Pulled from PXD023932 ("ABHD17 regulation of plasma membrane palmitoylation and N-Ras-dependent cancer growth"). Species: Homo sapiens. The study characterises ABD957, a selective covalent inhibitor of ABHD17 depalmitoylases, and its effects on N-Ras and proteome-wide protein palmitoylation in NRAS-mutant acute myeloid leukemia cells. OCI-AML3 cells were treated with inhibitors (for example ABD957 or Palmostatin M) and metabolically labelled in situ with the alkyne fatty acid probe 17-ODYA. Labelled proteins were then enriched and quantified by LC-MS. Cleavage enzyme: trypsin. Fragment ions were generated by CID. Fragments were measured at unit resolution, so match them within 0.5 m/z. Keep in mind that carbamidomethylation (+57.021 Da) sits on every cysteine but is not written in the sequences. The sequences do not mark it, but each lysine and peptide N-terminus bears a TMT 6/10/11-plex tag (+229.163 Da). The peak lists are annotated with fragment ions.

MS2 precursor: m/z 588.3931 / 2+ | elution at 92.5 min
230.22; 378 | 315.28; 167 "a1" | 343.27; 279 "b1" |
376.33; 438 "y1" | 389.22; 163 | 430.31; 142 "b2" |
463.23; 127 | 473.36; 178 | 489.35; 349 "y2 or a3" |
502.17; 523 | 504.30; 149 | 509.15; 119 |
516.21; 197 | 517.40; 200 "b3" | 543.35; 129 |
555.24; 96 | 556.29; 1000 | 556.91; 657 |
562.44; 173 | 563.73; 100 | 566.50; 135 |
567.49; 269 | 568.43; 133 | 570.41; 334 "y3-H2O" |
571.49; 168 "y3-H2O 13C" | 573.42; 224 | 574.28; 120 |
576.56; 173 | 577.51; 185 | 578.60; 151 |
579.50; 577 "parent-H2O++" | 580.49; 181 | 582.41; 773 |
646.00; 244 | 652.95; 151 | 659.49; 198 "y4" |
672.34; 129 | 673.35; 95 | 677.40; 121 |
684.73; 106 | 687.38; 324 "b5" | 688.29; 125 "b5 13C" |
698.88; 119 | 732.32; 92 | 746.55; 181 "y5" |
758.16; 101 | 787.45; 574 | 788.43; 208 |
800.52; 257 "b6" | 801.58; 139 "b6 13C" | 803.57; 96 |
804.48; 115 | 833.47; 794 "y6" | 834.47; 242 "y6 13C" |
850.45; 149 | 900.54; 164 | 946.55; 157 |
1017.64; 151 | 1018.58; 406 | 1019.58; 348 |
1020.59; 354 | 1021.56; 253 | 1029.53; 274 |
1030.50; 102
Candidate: ISSAVLK (confidence 90%)
Mods: only the fixed ones | Intensity explained: 31% | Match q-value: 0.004 | Taxon: Homo sapiens | Residues the ladder does not order: A4-V5